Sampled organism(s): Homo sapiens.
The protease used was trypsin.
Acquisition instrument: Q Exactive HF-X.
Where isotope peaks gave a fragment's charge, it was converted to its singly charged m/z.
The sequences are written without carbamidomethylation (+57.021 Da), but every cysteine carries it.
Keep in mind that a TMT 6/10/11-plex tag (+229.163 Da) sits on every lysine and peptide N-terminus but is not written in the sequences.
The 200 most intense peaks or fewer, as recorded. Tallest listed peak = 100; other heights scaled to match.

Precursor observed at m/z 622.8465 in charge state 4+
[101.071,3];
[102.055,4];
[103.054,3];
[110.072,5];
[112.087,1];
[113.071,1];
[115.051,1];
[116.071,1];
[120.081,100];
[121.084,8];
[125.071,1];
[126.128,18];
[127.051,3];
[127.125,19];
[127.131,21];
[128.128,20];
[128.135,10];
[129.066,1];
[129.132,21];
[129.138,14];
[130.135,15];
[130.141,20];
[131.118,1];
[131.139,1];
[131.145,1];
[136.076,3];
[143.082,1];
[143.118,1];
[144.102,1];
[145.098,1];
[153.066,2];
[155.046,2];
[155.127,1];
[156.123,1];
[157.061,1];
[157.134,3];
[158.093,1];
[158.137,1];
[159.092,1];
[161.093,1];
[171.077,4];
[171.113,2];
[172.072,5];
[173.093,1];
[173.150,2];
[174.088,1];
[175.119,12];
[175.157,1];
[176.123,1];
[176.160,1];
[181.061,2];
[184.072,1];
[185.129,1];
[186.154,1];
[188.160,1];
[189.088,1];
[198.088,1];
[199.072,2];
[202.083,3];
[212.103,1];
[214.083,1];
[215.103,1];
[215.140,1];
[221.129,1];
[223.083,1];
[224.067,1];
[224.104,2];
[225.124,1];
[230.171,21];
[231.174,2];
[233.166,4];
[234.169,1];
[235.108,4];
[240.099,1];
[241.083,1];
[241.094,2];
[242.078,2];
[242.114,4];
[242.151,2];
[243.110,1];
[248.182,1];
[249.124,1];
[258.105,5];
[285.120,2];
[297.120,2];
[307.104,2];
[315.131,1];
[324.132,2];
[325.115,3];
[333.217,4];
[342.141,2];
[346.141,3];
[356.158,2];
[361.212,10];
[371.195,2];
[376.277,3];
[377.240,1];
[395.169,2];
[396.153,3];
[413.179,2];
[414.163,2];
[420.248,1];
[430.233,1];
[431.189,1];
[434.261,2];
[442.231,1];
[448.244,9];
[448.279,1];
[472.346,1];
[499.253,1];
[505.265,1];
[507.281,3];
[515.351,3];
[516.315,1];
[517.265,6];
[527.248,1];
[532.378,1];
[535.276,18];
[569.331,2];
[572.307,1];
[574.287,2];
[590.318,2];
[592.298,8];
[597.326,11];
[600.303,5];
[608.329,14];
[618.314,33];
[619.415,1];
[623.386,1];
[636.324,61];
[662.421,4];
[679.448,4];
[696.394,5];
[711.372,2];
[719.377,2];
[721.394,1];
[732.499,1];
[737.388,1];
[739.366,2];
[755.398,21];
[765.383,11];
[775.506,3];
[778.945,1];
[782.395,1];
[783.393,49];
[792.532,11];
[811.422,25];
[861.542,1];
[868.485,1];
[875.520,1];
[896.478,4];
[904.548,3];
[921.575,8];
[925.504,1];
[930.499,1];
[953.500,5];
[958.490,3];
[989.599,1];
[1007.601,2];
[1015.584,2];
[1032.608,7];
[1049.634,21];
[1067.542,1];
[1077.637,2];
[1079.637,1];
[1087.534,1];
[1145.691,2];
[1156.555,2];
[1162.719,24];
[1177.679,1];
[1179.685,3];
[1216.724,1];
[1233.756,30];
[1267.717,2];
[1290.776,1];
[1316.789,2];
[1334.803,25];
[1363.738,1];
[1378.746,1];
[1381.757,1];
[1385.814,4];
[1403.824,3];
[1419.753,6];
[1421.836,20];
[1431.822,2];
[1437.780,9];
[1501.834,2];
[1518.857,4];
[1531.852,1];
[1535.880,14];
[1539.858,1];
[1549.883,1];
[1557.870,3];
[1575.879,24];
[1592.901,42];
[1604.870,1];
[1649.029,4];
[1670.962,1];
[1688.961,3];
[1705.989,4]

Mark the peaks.
y1	175.119
y2	532.378
y3	679.448
y4	792.532
y5	921.575
y6	1049.634
y7	1162.719
y8	1233.756
y9	1334.803
y10	1421.836
y11	1535.880
y12	1592.901
y13	1705.989
y13³⁺	569.331
b1	361.212
b2	448.244
b3	535.276
b4	636.324
b5	783.393
b6	896.478
b7	953.500
b8	1067.542
y1-NH3	158.093
y2-NH3	515.351
y3-NH3	662.421
y4-NH3	775.506
y5-NH3	904.548
y6-NH3	1032.608
y6-H2O²⁺	516.315
y7-NH3	1145.691
y8-NH3	1216.724
y9-H2O	1316.789
y10-H2O	1403.824
y11-NH3	1518.857
y12-NH3	1575.879
y13-NH3	1688.961
b2-H2O	430.233
b3-H2O	517.265
b4-H2O	618.314
b5-H2O	765.383
a1	333.217
a2	420.248
a3	507.281
a4	608.329
a5	755.398
a6	868.485
a7	925.504
IG-CO internal	143.118
TA-CO internal	145.098
AI-CO internal	157.134
ST-CO internal	161.093
ST-H2O internal	171.077
IG internal	171.113
GN internal	172.072
TA internal	173.093
NS-CO internal	174.088
NS-H2O internal	184.072
AI internal	185.129
ST internal	189.088
NS internal	202.083
TF-CO internal	221.129
IQ internal	242.151
TF internal	249.124
IQE internal	371.195
AIQE internal	442.231
immonium Q	101.071
immonium E	102.055
immonium R-NH3	112.087
immonium F	120.081
tag ion	230.171
tag reporter	126.128
tag reporter	127.125
tag reporter	127.131
tag reporter	128.128
tag reporter	128.135
tag reporter	129.132
tag reporter	129.138
tag reporter	130.135
tag reporter	130.141
tag reporter	131.139
tag reporter	131.145
immonium F 13C	121.084
y1 13C	176.123
tag ion 13C	231.174

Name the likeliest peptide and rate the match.
MSSTFIGNSTAIQELFKR
How sure: confident

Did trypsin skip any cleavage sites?
1 in total, after K17.

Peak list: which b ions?
b1, b2, b3, b4, b5, b6, b7 and b8.

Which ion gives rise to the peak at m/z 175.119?
m/z 175.119 is labelled y1, which refers to the last residue (R), charge 1+.